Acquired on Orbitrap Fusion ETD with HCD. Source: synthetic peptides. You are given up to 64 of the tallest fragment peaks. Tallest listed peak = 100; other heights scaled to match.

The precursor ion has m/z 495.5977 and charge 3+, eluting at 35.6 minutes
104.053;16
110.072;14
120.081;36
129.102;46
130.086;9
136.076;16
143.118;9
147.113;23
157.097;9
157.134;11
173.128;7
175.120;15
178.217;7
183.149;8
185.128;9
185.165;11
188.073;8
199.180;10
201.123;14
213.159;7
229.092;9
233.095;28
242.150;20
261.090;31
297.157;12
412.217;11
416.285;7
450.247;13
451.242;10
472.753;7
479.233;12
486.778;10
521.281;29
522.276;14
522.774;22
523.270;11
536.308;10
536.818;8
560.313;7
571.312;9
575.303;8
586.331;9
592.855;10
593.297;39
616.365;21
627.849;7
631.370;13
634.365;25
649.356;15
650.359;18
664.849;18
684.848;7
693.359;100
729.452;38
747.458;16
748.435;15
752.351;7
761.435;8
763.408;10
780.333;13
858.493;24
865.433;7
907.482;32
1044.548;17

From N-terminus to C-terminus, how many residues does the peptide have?
It contains 13 residues.

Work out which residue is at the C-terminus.
That is arginine (R).

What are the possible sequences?
VGGNLHC[+57.0215]IIAFQR, probability 0.99

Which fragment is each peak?
ion	m/z
y12^2	693.359
a2	129.102
imm(F)	120.081
y7	907.482
y4	521.281
y5	634.365
y8^2	522.774
y11^2	664.849
y8	1044.548
y6	747.458
y1	175.120
imm(H)	110.072
y4 isotope	522.276
y3	450.247
y8^2 isotope	523.270
internal-GGN	229.092
b2	157.097
y12-NH3^2	684.848

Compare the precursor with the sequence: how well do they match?
The error is -0.4 ppm, given a calculated m/z of 495.5979.

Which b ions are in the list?
b2.